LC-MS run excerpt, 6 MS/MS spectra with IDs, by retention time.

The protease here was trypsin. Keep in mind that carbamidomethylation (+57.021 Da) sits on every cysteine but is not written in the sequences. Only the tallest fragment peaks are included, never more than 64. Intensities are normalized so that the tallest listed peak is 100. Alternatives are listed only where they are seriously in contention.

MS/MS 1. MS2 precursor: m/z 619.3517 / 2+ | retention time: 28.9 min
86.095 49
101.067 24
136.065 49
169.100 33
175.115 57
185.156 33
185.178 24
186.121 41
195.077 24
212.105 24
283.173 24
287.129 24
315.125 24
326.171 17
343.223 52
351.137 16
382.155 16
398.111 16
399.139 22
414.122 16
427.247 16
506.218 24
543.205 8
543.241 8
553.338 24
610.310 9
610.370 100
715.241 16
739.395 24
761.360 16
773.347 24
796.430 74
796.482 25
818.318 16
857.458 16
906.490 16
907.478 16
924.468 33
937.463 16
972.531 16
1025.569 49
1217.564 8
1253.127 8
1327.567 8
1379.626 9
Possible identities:
  VLTQGEGPIPAR (very high, 99%)
Precursor error: +5.0 ppm; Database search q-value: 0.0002; Observed mass: 1236.689 Da
Ion assignments:
86.095  L/I immonium
101.067  Q immonium
175.115  y1
185.156  a2
287.129  internal-TQG
315.125  internal-QGE
326.171  y3-NH3
553.338  y5
610.310  b6-H2O
610.370  y6
739.395  y7
796.430  y8
906.490  y9-H2O
907.478  y9-NH3
924.468  y9
1025.569  y10

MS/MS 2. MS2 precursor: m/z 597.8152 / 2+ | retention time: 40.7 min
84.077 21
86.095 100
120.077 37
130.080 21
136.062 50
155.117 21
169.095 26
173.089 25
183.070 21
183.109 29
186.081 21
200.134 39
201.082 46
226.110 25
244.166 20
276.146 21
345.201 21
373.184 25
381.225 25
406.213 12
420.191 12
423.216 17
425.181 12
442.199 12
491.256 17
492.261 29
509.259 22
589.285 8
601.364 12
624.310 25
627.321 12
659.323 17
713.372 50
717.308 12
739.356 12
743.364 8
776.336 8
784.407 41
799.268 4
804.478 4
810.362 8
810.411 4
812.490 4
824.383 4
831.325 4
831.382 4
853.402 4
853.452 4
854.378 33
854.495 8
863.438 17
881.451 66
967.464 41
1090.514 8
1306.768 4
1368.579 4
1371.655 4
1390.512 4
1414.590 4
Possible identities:
  EAIPAGFQSFK (very high, 99%)
Precursor error: +6.5 ppm; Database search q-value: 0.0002; Observed mass: 1193.616 Da
Ion assignments:
86.095  L/I immonium
173.089  a2
183.070  b2-H2O
201.082  b2
373.184  internal-PAGF
381.225  y3
420.191  internal-GFQS
491.256  y4-H2O
492.261  y4-NH3
509.259  y4
589.285  parent-NH3++
713.372  y6
784.407  y7
863.438  y8-H2O
881.451  y8

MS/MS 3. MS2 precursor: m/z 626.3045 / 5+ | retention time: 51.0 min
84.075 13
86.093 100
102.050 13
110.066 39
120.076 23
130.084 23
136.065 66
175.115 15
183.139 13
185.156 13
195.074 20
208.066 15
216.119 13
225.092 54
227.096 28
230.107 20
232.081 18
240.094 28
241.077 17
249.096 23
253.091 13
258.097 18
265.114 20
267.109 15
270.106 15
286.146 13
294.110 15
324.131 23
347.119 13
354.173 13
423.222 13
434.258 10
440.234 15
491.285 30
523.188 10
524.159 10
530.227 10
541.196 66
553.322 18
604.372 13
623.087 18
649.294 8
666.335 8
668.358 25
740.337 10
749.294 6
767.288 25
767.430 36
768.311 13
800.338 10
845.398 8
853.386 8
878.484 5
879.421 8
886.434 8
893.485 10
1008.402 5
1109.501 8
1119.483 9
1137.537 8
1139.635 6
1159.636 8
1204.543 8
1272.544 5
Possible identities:
  SHSNDPELQEYLEQLGEHQTTSIGSSLK (high, 90%)
Precursor error: +3.8 ppm; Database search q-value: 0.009; Observed mass: 3126.486 Da
Ion assignments:
86.093  L/I immonium
130.084  y1-NH3
225.092  b2
294.110  b3-H2O
324.131  internal-GEH
434.258  y4
491.285  y5
523.188  b5-H2O
524.159  b5-NH3
541.196  b5
604.372  y6
749.294  b7-H2O
767.288  b7
893.485  y9
1008.402  b9
1109.501  b19-NH3++
1119.483  b10-H2O

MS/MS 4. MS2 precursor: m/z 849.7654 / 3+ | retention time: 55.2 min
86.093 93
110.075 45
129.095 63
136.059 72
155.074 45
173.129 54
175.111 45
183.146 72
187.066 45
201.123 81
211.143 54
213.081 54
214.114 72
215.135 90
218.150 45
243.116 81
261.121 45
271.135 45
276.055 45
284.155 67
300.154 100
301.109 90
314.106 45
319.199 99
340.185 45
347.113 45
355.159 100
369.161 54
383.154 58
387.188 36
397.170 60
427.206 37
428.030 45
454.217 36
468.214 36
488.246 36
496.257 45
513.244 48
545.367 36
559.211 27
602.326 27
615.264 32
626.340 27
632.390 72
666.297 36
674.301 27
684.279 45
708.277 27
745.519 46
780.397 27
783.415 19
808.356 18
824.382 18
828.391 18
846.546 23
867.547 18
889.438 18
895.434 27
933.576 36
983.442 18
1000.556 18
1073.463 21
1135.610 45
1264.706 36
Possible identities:
  VNGELVDACDPIESDSTLSIITAK (high, 90%)
Precursor error: +12.6 ppm; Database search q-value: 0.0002; Observed mass: 2546.274 Da
Ion assignments:
201.123  y2-NH3
214.114  b2
218.150  y2
271.135  b3
300.154  internal-GEL
319.199  y3
340.185  internal-PIE
383.154  b4-NH3
496.257  b5-NH3
545.367  y5
632.390  y6
780.397  b8-H2O
846.546  y8
933.576  y9
1073.463  b10
1135.610  y11
1264.706  y12

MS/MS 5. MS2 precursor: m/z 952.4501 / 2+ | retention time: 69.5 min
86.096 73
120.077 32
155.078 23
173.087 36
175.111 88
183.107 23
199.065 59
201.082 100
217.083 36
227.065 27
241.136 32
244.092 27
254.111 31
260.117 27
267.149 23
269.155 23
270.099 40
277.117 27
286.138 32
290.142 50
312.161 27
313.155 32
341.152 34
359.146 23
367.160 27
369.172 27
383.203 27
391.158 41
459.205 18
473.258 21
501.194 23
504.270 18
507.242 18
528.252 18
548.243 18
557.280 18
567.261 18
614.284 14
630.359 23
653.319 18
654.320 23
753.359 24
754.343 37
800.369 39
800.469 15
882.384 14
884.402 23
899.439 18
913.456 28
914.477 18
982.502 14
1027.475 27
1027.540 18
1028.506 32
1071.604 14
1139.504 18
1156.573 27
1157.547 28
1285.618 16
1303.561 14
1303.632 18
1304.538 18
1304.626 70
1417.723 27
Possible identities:
  EAAESLFENLFFSEDR (high, 90%)
Precursor error: +11.6 ppm; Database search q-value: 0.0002; Observed mass: 1902.886 Da
Ion assignments:
86.096  L/I immonium
120.077  F immonium
173.087  a2
175.111  y1
201.082  b2
254.111  b3-H2O
290.142  y2
359.146  internal-AAES
391.158  internal-FEN
800.369  y6
913.456  y7
1027.475  y8
1139.504  y9-NH3
1285.618  y10-H2O
1303.561  y10

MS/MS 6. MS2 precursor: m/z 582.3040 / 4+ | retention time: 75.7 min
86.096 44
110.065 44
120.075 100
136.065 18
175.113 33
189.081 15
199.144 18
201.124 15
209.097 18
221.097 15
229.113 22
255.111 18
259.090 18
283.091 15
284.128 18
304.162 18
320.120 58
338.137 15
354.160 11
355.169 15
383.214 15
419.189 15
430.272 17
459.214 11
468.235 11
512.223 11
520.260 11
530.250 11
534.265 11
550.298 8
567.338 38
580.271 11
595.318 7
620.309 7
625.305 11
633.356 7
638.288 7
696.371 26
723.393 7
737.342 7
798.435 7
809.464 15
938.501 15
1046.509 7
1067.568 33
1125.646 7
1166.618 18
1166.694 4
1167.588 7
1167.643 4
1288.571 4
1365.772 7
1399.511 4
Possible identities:
  DGFVIAGGGGMVVVEELEHALAR (very high, 99%)
Precursor error: +3.5 ppm; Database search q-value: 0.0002; Observed mass: 2325.187 Da
Ion assignments:
86.096  L/I immonium
175.113  y1
304.162  internal-GFV
320.120  b3
419.189  b4
430.272  y4
534.265  y9++
550.298  y5-NH3
567.338  y5
633.356  y11++
696.371  y6
809.464  y7
938.501  y8
1067.568  y9
1166.618  y10